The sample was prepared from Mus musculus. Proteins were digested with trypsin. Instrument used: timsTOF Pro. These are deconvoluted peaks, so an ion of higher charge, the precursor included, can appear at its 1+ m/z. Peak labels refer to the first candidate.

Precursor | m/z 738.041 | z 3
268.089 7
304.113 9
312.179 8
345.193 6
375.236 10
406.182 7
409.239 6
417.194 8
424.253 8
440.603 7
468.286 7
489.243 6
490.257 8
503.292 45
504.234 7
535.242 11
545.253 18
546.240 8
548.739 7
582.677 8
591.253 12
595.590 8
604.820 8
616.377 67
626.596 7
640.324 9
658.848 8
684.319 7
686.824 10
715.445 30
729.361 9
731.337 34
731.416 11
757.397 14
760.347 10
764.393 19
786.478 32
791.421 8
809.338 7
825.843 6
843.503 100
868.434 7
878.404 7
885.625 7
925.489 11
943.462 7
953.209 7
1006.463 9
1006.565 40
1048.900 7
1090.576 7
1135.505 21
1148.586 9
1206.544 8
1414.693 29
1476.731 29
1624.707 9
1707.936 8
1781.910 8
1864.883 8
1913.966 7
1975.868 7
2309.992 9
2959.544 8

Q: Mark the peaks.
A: y3 +TVR at 375.236 | y4 +Q at 503.292 | y5 +I at 616.377 | y6 +V at 715.445 | y7 +A at 786.478 | y8 +G at 843.503 | y9 +Y at 1006.565 | b3 +TSD at 304.113 | b4 +I at 417.194 | b5 +Q at 545.253 | b6 +W at 731.337 | b7 +F at 878.404 | b8 +Q at 1006.463 | b9 +E at 1135.505 | b10 +A at 1206.544 | y12-H2O++ at 658.848 | internal WFQE at 591.253

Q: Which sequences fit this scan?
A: TSDIQWFQEAYGAVIQTVR (99%)